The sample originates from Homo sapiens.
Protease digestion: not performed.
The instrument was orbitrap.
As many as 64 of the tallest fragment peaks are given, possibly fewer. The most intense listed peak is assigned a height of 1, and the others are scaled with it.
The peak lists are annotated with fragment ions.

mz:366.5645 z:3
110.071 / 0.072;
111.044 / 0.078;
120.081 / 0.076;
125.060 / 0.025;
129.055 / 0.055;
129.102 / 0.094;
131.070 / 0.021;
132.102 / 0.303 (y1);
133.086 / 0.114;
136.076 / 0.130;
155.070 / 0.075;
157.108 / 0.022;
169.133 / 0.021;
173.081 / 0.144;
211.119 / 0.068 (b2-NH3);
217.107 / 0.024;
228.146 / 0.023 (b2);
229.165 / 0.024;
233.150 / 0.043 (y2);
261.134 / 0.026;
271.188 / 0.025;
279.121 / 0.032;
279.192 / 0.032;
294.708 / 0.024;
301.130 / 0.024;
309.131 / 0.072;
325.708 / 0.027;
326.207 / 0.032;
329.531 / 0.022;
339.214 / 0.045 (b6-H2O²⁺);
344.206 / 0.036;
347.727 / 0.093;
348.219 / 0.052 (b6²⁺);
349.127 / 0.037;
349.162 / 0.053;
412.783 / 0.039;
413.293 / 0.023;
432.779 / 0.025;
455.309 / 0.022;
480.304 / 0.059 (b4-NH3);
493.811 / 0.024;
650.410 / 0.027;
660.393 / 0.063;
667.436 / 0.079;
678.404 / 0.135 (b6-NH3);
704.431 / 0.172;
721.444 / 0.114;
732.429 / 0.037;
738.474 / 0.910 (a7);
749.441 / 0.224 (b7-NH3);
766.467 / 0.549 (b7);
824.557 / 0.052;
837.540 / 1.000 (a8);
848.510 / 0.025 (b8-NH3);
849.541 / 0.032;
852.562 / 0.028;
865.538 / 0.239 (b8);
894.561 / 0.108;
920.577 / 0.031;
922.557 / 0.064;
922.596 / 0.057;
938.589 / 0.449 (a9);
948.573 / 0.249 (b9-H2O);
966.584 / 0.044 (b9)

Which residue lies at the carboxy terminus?
Residue: leucine or isoleucine (L/I).

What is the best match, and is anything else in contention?
ARIRPTAVTL (0.99)

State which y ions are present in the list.
y1 and y2.